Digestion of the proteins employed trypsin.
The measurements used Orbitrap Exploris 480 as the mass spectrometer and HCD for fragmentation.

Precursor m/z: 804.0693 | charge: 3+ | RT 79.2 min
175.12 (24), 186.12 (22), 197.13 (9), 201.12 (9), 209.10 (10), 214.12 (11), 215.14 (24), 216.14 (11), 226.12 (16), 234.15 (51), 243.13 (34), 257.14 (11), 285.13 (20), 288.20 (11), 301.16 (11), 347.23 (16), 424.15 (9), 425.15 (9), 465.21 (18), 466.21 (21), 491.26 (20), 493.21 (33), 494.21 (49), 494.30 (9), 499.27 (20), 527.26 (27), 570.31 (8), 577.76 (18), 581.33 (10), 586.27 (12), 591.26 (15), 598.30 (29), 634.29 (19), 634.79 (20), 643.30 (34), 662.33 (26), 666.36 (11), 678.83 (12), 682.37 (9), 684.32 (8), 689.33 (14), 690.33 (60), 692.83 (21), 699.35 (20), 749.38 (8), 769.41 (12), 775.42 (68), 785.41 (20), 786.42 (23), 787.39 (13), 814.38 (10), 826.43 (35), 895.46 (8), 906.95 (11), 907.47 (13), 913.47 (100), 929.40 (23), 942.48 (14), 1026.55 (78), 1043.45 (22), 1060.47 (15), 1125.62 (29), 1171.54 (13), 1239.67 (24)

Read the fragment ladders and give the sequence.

Taking the precursor at m/z 804.0693 with its charge of 3+, we get a neutral mass of 2409.186 Da.

y ladder, starting at 19.018 for water plus a proton, read from the C-terminus:
y2 234.15: +215.13 = a gap consistent with K + S
y3 347.23: +113.08 = L/I
y4 494.30: +147.07 = F
y5 581.33: +87.03 = S
y6 682.37: +101.04 = T
y7 769.41: +87.04 = S
y8 826.43: +57.02 = G
y9 913.47: +87.04 = S
y10 1026.55: +113.08 = L/I
y11 1125.62: +99.07 = V
y12 1239.67: +114.05 = N
Delta (MH+ - last y): 1170.52 = a gap that this step does not resolve

Reading from the N-terminal end, the b series starts at a proton (1.007):
b2 243.13: +242.12 = a gap consistent with E + L/I, or K + N
b4 527.26: +284.13 = a gap consistent with F + H
b5 598.30: +71.04 = A
b6 699.35: +101.05 = T
b7 814.38: +115.03 = tentatively D
b8 929.40: +115.02 = D
b9 1043.45: +114.05 = N
b10 1171.54: +128.09 = K

Partial sequence: <gap 242.12><gap 284.13>AT<gap 115.03>DNKNVLSGSTSFL<gap 215.13>. L is written for L/I.

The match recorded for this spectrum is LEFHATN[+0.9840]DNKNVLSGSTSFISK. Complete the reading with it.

- LE: calculated 242.127, observed 242.12
- FH: calculated 284.127, observed 284.13
- N[+0.9840]: calculated 115.027, observed 115.03
- SK: calculated 215.127, observed 215.13
Whole peptide: calculated 2409.181 Da, measured 2409.186.

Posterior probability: 98%
Peak labels: 234.15: y2, 347.23: y3, 494.30: y4, 581.33: y5, 682.37: y6, 769.41: y7, 826.43: y8, 913.47: y9, 1026.55: y10, 1125.62: y11, 1239.67: y12, 906.95: y17^2+, 942.48: y18^2+, 243.13: b2, 527.26: b4, 598.30: b5, 699.35: b6, 814.38: b7, 929.40: b8, 465.21: b8^2+, 1043.45: b9, 1171.54: b10, 586.27: b10^2+, 643.30: b11^2+, 692.83: b12^2+, 216.14: y2-H2O, 895.46: y9-H2O, 577.76: b10-NH3^2+, 634.29: b11-H2O^2+, 634.79: b11-NH3^2+, 684.32: b12-NH3^2+, 215.14: a2, 499.27: a4, 570.31: a5, 186.12: internal NV-CO, 201.12: internal LS, 209.10: internal HA, 214.12: internal NV, 257.14: internal FH-CO, 285.13: internal FH